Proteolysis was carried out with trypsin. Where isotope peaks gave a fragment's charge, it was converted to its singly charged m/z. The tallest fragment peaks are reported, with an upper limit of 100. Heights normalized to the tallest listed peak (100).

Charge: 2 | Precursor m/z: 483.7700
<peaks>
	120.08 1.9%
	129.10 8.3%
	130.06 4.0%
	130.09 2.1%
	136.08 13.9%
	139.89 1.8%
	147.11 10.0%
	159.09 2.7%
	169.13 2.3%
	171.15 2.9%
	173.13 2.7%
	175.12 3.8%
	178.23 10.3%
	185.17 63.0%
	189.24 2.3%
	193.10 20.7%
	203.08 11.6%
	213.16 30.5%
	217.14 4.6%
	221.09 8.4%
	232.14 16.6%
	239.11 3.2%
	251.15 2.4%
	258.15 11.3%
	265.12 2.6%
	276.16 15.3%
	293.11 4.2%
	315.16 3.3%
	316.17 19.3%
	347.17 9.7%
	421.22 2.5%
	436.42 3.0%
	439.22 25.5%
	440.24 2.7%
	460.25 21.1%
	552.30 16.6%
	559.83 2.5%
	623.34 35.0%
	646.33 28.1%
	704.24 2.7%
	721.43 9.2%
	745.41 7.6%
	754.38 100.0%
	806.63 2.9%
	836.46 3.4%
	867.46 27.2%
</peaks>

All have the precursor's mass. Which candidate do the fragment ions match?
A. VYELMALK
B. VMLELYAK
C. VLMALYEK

(C)

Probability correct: 99%
Peak labels: 147.11 y1 +K, 276.16 y2 +E, 439.22 y3 +Y, 552.30 y4 +L, 623.34 y5 +A, 754.38 y6 +M, 867.46 y7 +L, 213.16 b2 +VL, 129.10 y1-H2O, 130.09 y1-NH3, 258.15 y2-H2O, 185.17 a2, 203.08 internal-MA, 265.12 internal-YE-CO, 293.11 internal-YE, 316.17 internal-LMA, 136.08 immonium Y